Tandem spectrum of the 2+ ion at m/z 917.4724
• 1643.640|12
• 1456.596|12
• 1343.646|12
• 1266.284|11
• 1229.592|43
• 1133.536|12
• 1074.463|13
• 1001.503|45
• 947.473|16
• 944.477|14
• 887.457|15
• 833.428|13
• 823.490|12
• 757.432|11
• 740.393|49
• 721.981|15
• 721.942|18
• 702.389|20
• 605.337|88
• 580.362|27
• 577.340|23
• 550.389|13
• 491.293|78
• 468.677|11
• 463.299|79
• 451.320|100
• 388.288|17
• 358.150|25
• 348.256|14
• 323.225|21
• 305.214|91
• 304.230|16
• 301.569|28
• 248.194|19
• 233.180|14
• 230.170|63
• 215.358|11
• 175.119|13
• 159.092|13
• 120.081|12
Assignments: 451.320 y(1) +K[TMTpro], 580.362 y(2) +E, 740.393 y(3) +C[Carbamidomethyl], 887.457 y(4) +F, 944.477 y(5) +G, 1001.503 y(6) +G, 1229.592 y(8) +PM, 1343.646 y(9) +N, 491.293 b(1) +[TMTpro]-W, 605.337 b(2) +N, 702.389 b(3) +P, 833.428 b(4) +M, 947.473 b(6) +GG, 463.299 a(1), 577.340 a(2), 120.081 immonium F, 159.092 immonium W, 305.214 cleaved tag
Top candidate: [TMTpro]-WNPMGGFC[Carbamidomethyl]EK[TMTpro], 0.90
Modified residues: a TMTpro tag on the N-terminus, carbamidomethylation on C8 and a TMTpro tag on K10
Monoisotopic mass: 1832.9199 Da
Precursor error: +5.6 ppm
Matched intensity: 66%
Backbone bonds with an ion: 9 of 9
Source protein: Tectonin beta-propeller repeat-containing protein 1 (Tecpr1, Q3ZBA0)
Organism: Rattus norvegicus
Measured neutral mass: 1832.930 Da

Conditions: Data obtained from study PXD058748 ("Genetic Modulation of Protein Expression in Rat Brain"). The sample was prepared from Rattus norvegicus. Experimental condition: material: whole brain. Enzyme used for proteolysis: trypsin. Data were collected with HCD fragmentation on Orbitrap Fusion.